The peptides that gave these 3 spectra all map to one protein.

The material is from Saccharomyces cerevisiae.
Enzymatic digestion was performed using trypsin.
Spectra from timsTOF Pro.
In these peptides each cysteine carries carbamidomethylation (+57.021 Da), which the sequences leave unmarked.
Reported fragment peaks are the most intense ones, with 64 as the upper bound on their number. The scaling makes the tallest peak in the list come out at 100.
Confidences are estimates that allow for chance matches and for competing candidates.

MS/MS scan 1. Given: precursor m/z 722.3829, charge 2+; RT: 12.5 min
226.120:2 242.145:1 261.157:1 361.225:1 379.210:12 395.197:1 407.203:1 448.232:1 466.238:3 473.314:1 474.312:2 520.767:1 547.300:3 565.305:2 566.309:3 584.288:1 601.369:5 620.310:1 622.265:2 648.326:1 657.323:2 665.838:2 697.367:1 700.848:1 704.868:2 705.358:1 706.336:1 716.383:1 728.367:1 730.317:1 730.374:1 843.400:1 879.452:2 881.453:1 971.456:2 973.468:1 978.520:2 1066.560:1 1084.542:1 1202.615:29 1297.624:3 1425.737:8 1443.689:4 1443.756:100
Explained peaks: 261.157 (y2 +NK), 473.314 (y4 +LV), 601.369 (y5 +Q), 716.383 (y6 +D), 879.452 (y7 +Y), 978.520 (y8 +V), 1202.615 (y10 +HS), 665.838 (y11++ +Q), 242.145 (b2 +IQ), 379.210 (b3 +H), 466.238 (b4 +S), 565.305 (b5 +V), 728.367 (b6 +Y), 843.400 (b7 +D), 971.456 (b8 +Q), 1084.542 (b9 +L), 657.323 (y11-NH3++), 448.232 (b4-H2O), 547.300 (b5-H2O), 1443.756 (parent)
Peptide call: IQHSVYDQLVNK
Match probability: 99%
Alternatives: none found

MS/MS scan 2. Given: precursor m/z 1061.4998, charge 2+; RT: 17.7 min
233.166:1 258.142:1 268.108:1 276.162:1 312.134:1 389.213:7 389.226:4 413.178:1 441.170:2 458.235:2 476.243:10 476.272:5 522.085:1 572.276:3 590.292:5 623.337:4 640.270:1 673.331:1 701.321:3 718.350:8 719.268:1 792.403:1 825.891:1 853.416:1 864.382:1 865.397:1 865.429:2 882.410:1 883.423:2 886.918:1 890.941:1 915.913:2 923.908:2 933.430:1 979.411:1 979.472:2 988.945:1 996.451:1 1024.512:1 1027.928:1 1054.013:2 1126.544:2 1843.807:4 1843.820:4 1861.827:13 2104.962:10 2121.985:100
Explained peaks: 476.272 (y4), 623.337 (y5 +F), 865.429 (y7 +NQ), 979.472 (y8 +N), 1126.544 (y9 +F), 1861.827 (y15), 389.213 (b3 +FIQ), 476.243 (b4 +S), 590.292 (b5 +N), 718.350 (b6 +Q), 996.451 (b8 +YD), 258.142 (y2-H2O), 1843.820 (y15-H2O), 458.235 (b4-H2O), 572.276 (b5-H2O), 701.321 (b6-NH3), 864.382 (b7-NH3), 979.411 (b8-NH3), 233.166 (a2), 2121.985 (parent)
Peptide call: FIQSNQYDFNNQFSIEK
Match probability: 99%
Alternatives: none found

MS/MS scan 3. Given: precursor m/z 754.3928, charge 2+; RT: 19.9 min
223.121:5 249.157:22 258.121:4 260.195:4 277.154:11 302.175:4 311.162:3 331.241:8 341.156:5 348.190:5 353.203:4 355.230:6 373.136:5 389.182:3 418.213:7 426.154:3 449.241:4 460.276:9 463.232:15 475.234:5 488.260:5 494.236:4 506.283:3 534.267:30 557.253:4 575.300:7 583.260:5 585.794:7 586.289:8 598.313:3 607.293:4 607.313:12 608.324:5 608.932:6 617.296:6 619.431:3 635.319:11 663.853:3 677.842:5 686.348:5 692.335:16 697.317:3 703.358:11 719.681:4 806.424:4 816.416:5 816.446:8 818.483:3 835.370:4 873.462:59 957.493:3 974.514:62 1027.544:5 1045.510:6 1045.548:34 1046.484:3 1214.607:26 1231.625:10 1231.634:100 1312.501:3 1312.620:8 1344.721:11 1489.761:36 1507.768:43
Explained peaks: 260.195 (y2 +LK), 460.276 (y4 +EA), 575.300 (y5 +D), 703.358 (y6 +Q), 816.446 (y7 +L), 873.462 (y8 +G), 974.514 (y9 +T), 1045.548 (y10 +A), 1231.634 (y11 +W), 1344.721 (y12 +L), 277.154 (b2 +YL), 463.232 (b3 +W), 534.267 (b4 +A), 635.319 (b5 +T), 692.335 (b6 +G), 957.493 (y9-NH3), 1027.544 (y10-H2O), 1214.607 (y11-NH3), 607.313 (y11-H2O++), 663.853 (y12-H2O++), 617.296 (b5-H2O), 249.157 (a2), 1507.768 (parent), 258.121 (int. WA), 373.136 (int. QDE)
Peptide call: YLWATGLQDEALK
Match probability: 99%
Alternatives: none found

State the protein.
Serine/threonine-protein kinase TOR2 (TOR2, P32600).